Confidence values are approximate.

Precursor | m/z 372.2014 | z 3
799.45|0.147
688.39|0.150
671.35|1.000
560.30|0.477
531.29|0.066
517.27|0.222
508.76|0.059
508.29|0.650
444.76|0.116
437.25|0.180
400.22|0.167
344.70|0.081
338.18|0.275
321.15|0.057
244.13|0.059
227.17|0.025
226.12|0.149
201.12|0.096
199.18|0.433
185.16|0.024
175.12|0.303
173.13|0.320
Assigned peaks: y1 = 175.12, y2 = 338.18, y3 = 437.25, y4 = 508.29, y5 = 671.35, y6 = 799.45, y6++ = 400.22, b2 = 201.12, y2-NH3 = 321.15, a2 = 173.13, internal DK = 244.13
Rank 1: VTDKYAVYR [99%]
Modifications: none; Precursor mass error: +0.5 ppm; Matched intensity: 64%

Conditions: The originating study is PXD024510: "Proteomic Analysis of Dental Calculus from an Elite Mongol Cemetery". Conditions of this sample: organism: Homo sapiens; material: dental calculus (archaeological); extract: SP3 protein extraction, trypsin digest. The protease used was trypsin. Instrument: Q Exactive.